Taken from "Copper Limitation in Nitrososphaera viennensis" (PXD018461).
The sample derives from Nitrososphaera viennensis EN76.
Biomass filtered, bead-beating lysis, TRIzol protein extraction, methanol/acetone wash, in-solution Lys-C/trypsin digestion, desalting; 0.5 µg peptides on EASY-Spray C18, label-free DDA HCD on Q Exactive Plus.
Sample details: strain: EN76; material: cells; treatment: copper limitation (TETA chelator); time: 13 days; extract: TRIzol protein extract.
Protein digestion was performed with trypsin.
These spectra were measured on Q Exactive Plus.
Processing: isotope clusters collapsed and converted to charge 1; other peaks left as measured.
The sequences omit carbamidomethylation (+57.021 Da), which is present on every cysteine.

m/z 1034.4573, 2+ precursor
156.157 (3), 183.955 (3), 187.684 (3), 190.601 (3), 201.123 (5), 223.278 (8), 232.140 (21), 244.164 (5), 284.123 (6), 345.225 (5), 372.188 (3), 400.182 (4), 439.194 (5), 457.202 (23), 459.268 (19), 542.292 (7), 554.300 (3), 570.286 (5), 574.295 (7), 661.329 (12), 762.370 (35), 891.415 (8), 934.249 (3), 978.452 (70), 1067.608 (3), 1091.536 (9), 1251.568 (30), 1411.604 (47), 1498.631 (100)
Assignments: y2 +GR (232.140), y3 +L (345.225), y4 +N (459.268), y5 +D (574.295), y6 +S (661.329), y7 +T (762.370), y8 +E (891.415), y9 +S (978.452), y10 +L (1091.536), y11 +C (1251.568), y12 +C (1411.604), y13 +S (1498.631), b5 (400.182), b6 +G (457.202), b7 +L (570.286), b6-H2O (439.194), a2 (201.123), a5 (372.188), a7 (542.292)
Ranked matches:
- DLGGGGLSCCLSETSDNLGR | very strong, 99%
Modifications: only the fixed ones
Chemical formula: C80H134N26O34S2
Precursor mass error: +0.2 ppm
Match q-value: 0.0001